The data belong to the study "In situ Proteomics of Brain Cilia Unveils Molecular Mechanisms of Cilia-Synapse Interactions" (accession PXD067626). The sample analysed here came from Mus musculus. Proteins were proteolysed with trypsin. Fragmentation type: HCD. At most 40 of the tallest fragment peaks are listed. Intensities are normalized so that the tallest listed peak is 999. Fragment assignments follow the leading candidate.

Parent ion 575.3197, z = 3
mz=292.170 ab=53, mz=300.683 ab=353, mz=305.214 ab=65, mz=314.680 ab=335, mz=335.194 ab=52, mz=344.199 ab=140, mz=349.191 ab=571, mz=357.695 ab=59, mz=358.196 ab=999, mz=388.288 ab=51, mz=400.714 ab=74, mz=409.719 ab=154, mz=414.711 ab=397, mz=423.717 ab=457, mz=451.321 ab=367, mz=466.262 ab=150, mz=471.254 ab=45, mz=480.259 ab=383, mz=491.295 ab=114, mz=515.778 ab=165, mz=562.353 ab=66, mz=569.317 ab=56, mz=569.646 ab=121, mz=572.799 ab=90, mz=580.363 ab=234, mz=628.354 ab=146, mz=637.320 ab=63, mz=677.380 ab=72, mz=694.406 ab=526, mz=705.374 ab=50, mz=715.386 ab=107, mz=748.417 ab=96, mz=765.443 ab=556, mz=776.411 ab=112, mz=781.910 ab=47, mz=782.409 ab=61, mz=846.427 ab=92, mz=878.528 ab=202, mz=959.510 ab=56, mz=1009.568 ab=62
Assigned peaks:
intact tag	305.214
b2(2+)	314.680
b3-H2O(2+)	349.191
b3(2+)	358.196
b4-H2O(2+)	414.711
b4(2+)	423.717
y1	451.321
b5-H2O(2+)	471.254
b5(2+)	480.259
b1	491.295
b6(2+)	515.778
y2-H2O	562.353
parent-H2O(3+)	569.317
parent-NH3(3+)	569.646
b7(2+)	572.799
y2	580.363
b2	628.354
b8(2+)	637.320
y3-NH3	677.380
y3	694.406
b3	715.386
y4-NH3	748.417
y4	765.443
b4	846.427
y5	878.528
b5	959.510
y6	1009.568
First choice: [TMTpro]-WHSMLANEK[TMTpro]
Confidence in the match: confident
Chemical formula: C65[13C]14H124N16[15N]4O20S
Error: +0.0 ppm
Explained intensity: 83%
Backbone bonds with an ion: 8 of 8
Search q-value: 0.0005
Source protein: SPRY domain-containing protein 4 (Spryd4, Q91WK1)
Neutral mass: 1722.937 Da
Order not fixed by the main ion series: none